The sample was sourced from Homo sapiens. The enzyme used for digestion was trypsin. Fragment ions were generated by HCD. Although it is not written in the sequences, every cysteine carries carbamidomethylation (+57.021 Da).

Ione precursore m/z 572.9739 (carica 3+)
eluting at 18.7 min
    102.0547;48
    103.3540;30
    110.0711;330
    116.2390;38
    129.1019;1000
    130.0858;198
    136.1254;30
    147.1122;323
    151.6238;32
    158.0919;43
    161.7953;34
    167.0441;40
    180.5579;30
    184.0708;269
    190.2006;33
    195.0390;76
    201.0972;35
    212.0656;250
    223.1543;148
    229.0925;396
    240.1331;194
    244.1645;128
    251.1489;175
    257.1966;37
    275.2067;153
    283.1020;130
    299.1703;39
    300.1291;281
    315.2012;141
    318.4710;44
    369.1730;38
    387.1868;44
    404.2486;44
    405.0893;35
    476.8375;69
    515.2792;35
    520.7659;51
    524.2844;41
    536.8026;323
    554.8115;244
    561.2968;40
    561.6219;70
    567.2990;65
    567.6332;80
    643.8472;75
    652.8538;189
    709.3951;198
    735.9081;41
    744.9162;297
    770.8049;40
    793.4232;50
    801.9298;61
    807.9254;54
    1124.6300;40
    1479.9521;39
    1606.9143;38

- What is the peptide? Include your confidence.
  NNALEKEKEKEEKK
Match confidence: 99%

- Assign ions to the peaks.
  m/z 129.1019: y1-H2O
m/z 229.0925: b2
m/z 147.1122: y1
m/z 744.9162: y12^2+
m/z 300.1291: b3
m/z 212.0656: b2-NH3
m/z 709.3951: y11^2+
m/z 130.0858: y1-NH3
m/z 652.8538: y10^2+
m/z 275.2067: y2
m/z 283.1020: b3-NH3
m/z 567.6332: precursor-NH3^3+ iso1
m/z 643.8472: y10-H2O^2+
m/z 567.2990: precursor-NH3^3+
m/z 801.9298: y13^2+
m/z 793.4232: y13-NH3^2+
m/z 102.0547: Imm-E
m/z 404.2486: y3
m/z 387.1868: EKE internal
m/z 524.2844: y8^2+
m/z 735.9081: y12-H2O^2+
m/z 299.1703: NAL internal
m/z 369.1730: EKE-H2O internal
m/z 257.1966: y2-H2O
m/z 515.2792: y4-H2O
m/z 201.0972: a2

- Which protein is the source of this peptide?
  Structural maintenance of chromosomes protein 4 (SMC4, Q9NTJ3), residues 446 to 459.

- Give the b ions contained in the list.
  b2 and b3.

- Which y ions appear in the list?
  y1, y2, y3, y8, y10, y11, y12 and y13.

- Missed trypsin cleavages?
  4 missed, following K6, K8, K10 and K13.